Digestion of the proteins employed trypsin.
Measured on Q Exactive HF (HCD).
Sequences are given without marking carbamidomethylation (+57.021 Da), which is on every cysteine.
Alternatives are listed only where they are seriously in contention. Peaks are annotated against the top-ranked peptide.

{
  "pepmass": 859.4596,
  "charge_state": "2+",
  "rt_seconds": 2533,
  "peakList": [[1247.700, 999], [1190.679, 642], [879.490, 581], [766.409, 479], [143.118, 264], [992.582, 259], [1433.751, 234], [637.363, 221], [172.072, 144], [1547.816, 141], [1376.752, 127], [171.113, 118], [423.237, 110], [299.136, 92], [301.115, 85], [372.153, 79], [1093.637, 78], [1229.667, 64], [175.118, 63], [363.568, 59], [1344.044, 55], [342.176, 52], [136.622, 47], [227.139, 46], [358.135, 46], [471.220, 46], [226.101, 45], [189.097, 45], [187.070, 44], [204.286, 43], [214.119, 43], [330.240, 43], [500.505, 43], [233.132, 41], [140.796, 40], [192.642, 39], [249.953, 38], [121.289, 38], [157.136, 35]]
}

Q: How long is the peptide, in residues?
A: Residues: 16.

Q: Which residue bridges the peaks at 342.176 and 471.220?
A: That is a gap of 129.044, so it matches glutamate (E) (residue mass 129.043).

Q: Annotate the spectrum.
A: 175.118 -> y_1, 423.237 -> y_3, 637.363 -> y_5, 766.409 -> y_6, 879.490 -> y_7, 992.582 -> y_8, 1093.637 -> y_9, 1190.679 -> y_10, 1247.700 -> y_11, 1376.752 -> y_12, 1433.751 -> y_13, 1547.816 -> y_14, 171.113 -> b_2, 342.176 -> b_4, 471.220 -> b_5, 1229.667 -> y_11-H2O, 143.118 -> a_2, 172.072 -> internal NG, 187.070 -> internal GE, 214.119 -> internal VN, 301.115 -> internal NGE, 358.135 -> internal NGEG

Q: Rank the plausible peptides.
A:
#1 AVNGEGPTLIETLTFR | 99%

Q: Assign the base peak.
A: The peak at m/z 1247.700 comes from y_11, that is, the last 11 residues (GPTLIETLTFR), charge 1+.

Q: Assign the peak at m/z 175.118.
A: It is y_1 at m/z 175.118: the last residue (R), charge 1+.